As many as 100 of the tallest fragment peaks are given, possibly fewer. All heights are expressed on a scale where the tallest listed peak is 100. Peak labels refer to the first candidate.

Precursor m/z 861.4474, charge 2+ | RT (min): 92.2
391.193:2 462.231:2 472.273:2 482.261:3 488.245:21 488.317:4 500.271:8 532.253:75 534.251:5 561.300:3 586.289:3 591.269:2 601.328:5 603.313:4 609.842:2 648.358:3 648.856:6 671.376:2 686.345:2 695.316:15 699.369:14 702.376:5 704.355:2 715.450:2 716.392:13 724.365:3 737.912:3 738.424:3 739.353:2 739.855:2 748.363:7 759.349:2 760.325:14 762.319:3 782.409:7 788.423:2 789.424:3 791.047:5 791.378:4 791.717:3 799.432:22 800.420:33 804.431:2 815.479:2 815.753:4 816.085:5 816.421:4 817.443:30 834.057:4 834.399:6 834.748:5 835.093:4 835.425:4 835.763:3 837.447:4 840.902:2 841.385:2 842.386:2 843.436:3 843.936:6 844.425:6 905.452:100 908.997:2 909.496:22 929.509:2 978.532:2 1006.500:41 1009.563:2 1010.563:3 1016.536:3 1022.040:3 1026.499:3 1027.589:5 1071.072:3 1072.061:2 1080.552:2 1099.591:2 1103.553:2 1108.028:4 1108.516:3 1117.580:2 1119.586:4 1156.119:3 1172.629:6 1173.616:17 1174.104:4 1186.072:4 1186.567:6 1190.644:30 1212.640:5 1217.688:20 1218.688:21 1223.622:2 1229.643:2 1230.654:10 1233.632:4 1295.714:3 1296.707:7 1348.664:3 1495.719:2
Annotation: {"532.25": "y_4", "695.32": "y_5", "905.45": "y_7", "1006.50": "y_8", "1119.59": "y_9", "1233.63": "y_10", "1348.66": "y_11", "1495.72": "y_12", "748.36": "y_12^2", "603.31": "b_5", "716.39": "b_6", "817.44": "b_7", "1027.59": "b_9", "1190.64": "b_10", "791.38": "y_6-NH3", "739.35": "y_12-H2O^2", "739.86": "y_12-NH3^2", "586.29": "b_5-NH3", "699.37": "b_6-NH3", "799.43": "b_7-H2O", "800.42": "b_7-NH3", "1009.56": "b_9-H2O", "1010.56": "b_9-NH3", "1172.63": "b_10-H2O", "1173.62": "b_10-NH3"}
Ranked matches:
1) ILFDNLTPLYPMER (confidence 99%)
Mods: none | Chemical formula: C80H124N18O22S | Calculated monoisotopic mass: 1720.8858 Da | Precursor error: -3.2 ppm | Bonds covered: 8 of 13 | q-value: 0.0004 | Residues whose order the peaks leave open: P8-L9, P11-R14

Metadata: Digested with trypsin. Fragmentation by CID; spectra measured on LTQ Orbitrap Velos.